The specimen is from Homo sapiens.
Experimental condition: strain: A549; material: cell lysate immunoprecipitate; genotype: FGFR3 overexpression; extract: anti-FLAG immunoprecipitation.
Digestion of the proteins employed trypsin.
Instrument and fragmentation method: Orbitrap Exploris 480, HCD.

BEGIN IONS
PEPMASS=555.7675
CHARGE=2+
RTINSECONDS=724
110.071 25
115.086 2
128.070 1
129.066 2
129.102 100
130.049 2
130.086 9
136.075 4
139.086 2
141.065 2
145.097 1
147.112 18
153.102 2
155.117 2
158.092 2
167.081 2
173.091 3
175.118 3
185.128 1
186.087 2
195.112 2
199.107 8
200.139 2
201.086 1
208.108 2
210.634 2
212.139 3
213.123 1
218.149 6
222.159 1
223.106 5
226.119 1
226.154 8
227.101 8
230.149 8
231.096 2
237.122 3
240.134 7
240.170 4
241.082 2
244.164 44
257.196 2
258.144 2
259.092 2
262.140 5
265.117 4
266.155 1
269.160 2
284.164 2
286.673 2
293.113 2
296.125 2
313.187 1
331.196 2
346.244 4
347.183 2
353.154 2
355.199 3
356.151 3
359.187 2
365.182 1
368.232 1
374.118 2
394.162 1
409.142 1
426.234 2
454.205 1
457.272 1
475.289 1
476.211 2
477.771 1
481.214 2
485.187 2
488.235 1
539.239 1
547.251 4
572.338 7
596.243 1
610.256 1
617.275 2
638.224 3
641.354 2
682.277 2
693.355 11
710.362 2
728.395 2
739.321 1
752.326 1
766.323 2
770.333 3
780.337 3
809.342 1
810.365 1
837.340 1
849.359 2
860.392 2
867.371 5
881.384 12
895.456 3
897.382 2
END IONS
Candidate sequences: {"TKTYEEDPK": "99%"}
Molecular formula: C48H75N11O19
Calculated monoisotopic mass: 1109.5241 Da
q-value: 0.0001
Source protein: ATP-dependent RNA helicase DHX29 (DHX29, Q7Z478)
Position in protein: 207-215
Protein's organism: Homo sapiens
Measured neutral mass: 1109.520 Da
Stretches of unproven order: T1-K2
Fragment annotation: {"129.102": "y1-H2O", "244.164": "y2", "147.112": "y1", "881.384": "y7", "130.086": "y1-NH3", "226.154": "y2-H2O", "230.149": "b2", "867.371": "b7", "136.075": "imm. Y", "547.251": "p-NH3++", "780.337": "y6", "212.139": "b2-H2O", "849.359": "b7-H2O", "331.196": "b3", "617.275": "y5", "359.187": "y3", "374.118": "int(EED)", "488.235": "y4", "394.162": "int(TYE)", "213.123": "b2-NH3", "313.187": "b3-H2O"}